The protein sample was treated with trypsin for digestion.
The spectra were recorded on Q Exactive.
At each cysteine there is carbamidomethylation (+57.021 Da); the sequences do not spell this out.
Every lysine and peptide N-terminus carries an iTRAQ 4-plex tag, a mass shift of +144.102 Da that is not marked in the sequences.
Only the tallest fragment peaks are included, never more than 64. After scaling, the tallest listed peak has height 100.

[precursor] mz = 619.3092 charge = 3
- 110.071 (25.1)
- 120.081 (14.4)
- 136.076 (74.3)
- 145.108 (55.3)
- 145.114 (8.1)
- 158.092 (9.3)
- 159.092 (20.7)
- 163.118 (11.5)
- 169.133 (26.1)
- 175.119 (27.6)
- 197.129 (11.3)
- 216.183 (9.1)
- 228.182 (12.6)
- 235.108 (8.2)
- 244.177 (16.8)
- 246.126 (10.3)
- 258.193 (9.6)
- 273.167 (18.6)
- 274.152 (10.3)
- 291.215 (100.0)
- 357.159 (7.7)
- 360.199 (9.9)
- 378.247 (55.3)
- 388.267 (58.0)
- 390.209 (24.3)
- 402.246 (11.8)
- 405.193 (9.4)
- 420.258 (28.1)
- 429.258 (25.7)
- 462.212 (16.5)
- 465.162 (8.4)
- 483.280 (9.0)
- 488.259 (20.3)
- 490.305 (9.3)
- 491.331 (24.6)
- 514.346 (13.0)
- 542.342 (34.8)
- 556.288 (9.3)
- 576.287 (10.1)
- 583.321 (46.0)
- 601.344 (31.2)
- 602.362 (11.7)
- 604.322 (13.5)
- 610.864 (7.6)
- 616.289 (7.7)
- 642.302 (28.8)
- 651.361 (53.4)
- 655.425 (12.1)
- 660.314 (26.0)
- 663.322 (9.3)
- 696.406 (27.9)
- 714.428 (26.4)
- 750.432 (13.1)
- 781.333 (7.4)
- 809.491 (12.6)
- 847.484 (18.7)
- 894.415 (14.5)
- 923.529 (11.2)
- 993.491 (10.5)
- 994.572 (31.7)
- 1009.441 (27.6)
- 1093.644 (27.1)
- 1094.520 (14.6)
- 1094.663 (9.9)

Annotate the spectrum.
291.215 is y1 +K, 378.247 is y2 +S, 491.331 is y3 +L, 651.361 is y4 +C, 750.432 is y5 +V, 847.484 is y6 +P, 274.152 is b1 +E, 405.193 is b2 +M, 462.212 is b3 +G, 660.314 is b5 +PT, 894.415 is b7 +YA, 1009.441 is b8 +D, 642.302 is b5-H2O, 357.159 is int PVC, 136.076 is immonium Y, 145.108 is intact tag

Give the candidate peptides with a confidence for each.
EMGPTYADPVCLSK
Confidence in the match: secure